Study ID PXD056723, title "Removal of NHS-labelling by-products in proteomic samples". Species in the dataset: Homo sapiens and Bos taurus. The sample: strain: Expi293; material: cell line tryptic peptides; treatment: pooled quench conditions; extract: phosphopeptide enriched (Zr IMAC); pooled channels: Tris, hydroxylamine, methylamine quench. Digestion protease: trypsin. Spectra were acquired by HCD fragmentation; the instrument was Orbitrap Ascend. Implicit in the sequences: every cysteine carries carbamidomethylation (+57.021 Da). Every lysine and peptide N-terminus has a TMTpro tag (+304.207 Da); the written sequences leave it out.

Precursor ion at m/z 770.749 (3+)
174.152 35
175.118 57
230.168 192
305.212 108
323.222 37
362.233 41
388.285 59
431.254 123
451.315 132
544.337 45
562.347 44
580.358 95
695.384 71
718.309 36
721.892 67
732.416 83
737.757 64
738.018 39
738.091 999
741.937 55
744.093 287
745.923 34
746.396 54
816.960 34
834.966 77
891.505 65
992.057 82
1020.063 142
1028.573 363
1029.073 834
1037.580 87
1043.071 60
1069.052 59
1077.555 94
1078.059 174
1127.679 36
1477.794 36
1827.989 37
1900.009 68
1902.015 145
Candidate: GS[+79.9663]IGENQIKDEK
Estimated probability: 0.99
Mods: phosphorylation on S2 | Molecular formula: C78[13C]21H168N19[15N]6O34P | Share of listed intensity explained: 37% | Bonds covered: 8 of 11 | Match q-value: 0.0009 | Source protein: Isoform 4 of Caldesmon (CALD1, Q05682-4) | Location: 201-212 | Residues whose order the peaks leave open: G4-E5, N6-I8
Peak labels: {"738.091": "precursor-H3PO4+++", "451.315": "y1", "431.254": "b2-H3PO4", "305.212": "whole tag", "580.358": "y2", "834.966": "y9++", "695.384": "y3", "891.505": "y10++", "741.937": "y7++", "544.337": "b3-H3PO4", "562.347": "y2-H2O", "362.233": "b1", "1127.679": "y4", "816.960": "b10-H3PO4++"}